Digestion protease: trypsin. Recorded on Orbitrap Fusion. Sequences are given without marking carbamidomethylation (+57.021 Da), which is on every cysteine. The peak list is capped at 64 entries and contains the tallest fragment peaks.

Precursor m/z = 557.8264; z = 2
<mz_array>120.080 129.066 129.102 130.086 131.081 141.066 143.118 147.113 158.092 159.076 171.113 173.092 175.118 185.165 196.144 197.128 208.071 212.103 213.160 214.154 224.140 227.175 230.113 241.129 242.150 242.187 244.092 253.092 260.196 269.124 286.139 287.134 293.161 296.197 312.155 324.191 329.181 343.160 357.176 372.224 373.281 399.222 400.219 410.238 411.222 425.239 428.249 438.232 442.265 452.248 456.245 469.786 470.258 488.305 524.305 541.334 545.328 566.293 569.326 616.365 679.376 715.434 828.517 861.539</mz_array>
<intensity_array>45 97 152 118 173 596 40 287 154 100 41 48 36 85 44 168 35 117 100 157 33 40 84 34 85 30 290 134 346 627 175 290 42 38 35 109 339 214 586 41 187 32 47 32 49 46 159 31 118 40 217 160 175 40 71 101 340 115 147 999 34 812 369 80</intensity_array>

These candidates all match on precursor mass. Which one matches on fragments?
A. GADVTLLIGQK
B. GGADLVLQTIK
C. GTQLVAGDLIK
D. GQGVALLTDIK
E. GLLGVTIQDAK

It is C, GTQLVAGDLIK. Matched b and y ions: 4 for A, 2 for B, 11 for C, 2 for D and 3 for E.

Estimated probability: 99%
Matched peaks: 147.113 (y1); 260.196 (y2); 373.281 (y3); 488.305 (y4); 545.328 (y5); 616.365 (y6); 715.434 (y7); 828.517 (y8); 159.076 (b2); 287.134 (b3); 400.219 (b4); 129.102 (y1-H2O); 130.086 (y1-NH3); 242.187 (y2-H2O); 469.786 (y9-H2O^2); 141.066 (b2-H2O); 269.124 (b3-H2O); 131.081 (a2); 372.224 (a4); 129.066 (internal AG); 143.118 (internal VA-CO); 171.113 (internal VA); 185.165 (internal LV-CO); 212.103 (internal TQ-H2O); 213.160 (internal LV); 214.154 (internal QL-CO); 227.175 (internal LI); 230.113 (internal TQ); 242.150 (internal QL); 244.092 (internal AGD); 286.139 (internal GDL); 343.160 (internal VAGD); 357.176 (internal AGDL); 399.222 (internal GDLI); 442.265 (internal TQLV)